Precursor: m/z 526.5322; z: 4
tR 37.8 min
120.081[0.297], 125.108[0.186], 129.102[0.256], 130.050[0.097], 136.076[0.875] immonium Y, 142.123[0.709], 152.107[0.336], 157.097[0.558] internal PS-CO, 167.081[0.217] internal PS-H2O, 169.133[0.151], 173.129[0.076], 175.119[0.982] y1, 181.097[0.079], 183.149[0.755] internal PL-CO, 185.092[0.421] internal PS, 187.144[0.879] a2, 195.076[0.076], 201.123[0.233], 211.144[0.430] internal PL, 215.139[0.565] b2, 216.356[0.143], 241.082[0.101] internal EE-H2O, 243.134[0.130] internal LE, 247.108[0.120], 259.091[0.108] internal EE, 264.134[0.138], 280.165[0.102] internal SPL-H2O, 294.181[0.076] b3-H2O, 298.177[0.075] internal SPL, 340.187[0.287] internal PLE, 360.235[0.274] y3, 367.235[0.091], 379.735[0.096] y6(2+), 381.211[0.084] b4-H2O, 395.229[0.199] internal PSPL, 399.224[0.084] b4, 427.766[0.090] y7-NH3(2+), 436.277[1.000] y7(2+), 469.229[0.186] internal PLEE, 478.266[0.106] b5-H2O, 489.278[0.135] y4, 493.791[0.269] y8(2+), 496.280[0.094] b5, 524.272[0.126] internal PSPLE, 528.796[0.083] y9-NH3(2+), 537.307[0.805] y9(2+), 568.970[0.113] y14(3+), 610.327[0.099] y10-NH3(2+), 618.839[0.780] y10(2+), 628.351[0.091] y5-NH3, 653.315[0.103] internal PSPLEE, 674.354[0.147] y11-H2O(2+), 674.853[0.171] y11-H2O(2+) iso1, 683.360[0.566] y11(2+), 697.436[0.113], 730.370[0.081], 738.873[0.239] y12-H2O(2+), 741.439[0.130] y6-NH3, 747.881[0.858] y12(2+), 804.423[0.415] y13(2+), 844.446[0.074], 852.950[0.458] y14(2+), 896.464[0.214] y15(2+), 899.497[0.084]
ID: LTPSPLEEYSDILREGKR, probability 0.99
PTMs: none; Chemical formula: C92H151N25O31; Theoretical neutral mass: 2102.1008 Da; Explained intensity: 81%; Cleavages seen: 14 of 17; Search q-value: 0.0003; Source protein: Small ribosomal subunit protein uS5 (AA0117_g2413, A0A177E3F8); Observed mass: 2102.100 Da

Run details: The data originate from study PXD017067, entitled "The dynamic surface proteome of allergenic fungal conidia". Experimental condition: organism: Alternaria alternata; material: resting conidia. Digestion enzyme: trypsin. The instrument used was Q Exactive.